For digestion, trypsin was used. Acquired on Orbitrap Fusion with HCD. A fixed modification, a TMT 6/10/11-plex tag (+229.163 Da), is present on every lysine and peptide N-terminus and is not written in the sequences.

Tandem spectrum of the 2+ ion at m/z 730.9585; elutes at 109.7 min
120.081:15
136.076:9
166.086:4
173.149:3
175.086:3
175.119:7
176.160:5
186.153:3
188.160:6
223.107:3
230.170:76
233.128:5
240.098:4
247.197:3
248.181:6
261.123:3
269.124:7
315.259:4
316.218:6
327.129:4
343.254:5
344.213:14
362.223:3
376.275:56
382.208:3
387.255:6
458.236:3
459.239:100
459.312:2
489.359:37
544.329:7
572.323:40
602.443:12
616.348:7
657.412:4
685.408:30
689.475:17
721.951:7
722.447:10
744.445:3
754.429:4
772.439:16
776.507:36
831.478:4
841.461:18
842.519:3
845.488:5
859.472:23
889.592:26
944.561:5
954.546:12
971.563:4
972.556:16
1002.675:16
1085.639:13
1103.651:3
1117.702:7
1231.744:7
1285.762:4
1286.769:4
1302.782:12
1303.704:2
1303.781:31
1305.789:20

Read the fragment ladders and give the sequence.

Taking the precursor at m/z 730.9585 with its charge of 2+, we get a neutral mass of 1459.902 Da.

y series, read from the C-terminus, beginning at water plus a proton (19.018):
y1 376.275: +357.257 = K(+229.16)
y2 489.359: +113.084 = L/I
y3 602.443: +113.084 = L/I
y4 689.475: +87.032 = S
y5 776.507: +87.032 = S
y6 889.592: +113.085 = L/I
y7 1002.675: +113.083 = L/I
y8 1117.702: +115.027 = D
From: last y ion; to: whole peptide (MH+); difference: 343.21 = N with the terminal +229.16

b ladder (N-terminus first), start = proton (1.007):
b1 344.213: +343.206 = N with the terminal +229.16
b2 459.239: +115.026 = D
b3 572.323: +113.084 = L/I
b4 685.408: +113.085 = L/I
b5 772.439: +87.031 = S
b6 859.472: +87.033 = S
b7 972.556: +113.084 = L/I
b8 1085.639: +113.083 = L/I
Delta mass, final b ion to full peptide (MH+ minus water): 357.26 = K(+229.16)

Calculated mass 1459.902 Da; matched peptide NDILSSILK. These steps cannot tell L from I.

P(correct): 99%
Peak annotations: 376.275 = y1 | 489.359 = y2 | 602.443 = y3 | 689.475 = y4 | 776.507 = y5 | 889.592 = y6 | 1002.675 = y7 | 1117.702 = y8 | 344.213 = b1 | 459.239 = b2 | 572.323 = b3 | 685.408 = b4 | 772.439 = b5 | 859.472 = b6 | 972.556 = b7 | 1085.639 = b8 | 754.429 = b5-H2O | 841.461 = b6-H2O | 954.546 = b7-H2O | 316.218 = a1 | 544.329 = a3 | 657.412 = a4 | 744.445 = a5 | 831.478 = a6 | 944.561 = a7 | 721.951 = precursor-H2O 2+ | 722.447 = precursor-NH3 2+ | 230.170 = whole tag